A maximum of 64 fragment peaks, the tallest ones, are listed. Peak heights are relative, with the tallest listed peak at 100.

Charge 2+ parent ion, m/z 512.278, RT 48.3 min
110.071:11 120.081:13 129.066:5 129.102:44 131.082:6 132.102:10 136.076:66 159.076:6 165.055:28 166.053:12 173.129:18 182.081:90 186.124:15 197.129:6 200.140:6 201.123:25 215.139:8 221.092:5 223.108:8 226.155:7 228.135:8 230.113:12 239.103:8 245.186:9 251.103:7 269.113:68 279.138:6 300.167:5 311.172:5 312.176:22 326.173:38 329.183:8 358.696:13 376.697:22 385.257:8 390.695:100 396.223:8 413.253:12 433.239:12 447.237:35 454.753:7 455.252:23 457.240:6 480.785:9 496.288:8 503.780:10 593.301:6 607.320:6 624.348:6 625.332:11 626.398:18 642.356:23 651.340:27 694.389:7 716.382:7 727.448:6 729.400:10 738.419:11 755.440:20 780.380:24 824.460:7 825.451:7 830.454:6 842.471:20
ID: GKNITQLSY
Match confidence: 99%
Mods: none
Monoisotopic mass: 1022.5397 Da
Cleavages seen: 6 of 8
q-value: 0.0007
Protein: Type II inositol 1,4,5-trisphosphate 5-phosphatase (INPP5B, P32019)
Precursor neutral mass: 1022.541 Da
Fragment annotation: 182.081 (y1) | 269.113 (y2) | 186.124 (b2) | 300.167 (b3) | 413.253 (b4) | 642.356 (b6) | 755.440 (b7) | 842.471 (b8) | 251.103 (y2-H2O) | 396.223 (b4-NH3) | 496.288 (b5-H2O) | 624.348 (b6-H2O) | 625.332 (b6-NH3) | 738.419 (b7-NH3) | 824.460 (b8-H2O) | 825.451 (b8-NH3) | 385.257 (a4) | 727.448 (a7) | 311.172 (internal NIT-H2O) | 329.183 (internal NIT) | 457.240 (internal NITQ) | 136.076 (immonium Y)

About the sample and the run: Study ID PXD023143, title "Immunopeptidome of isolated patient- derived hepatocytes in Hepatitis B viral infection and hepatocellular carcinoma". Taxon: Homo sapiens. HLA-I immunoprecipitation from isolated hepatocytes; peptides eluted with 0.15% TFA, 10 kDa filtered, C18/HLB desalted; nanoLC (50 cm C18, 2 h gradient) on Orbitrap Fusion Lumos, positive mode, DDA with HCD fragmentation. Experimental condition: extract: HLA-I bound peptides (immunoprecipitation). The spectra come from peptides that were not subjected to protease digestion. Fragment spectra were generated by HCD and measured on Orbitrap Fusion Lumos.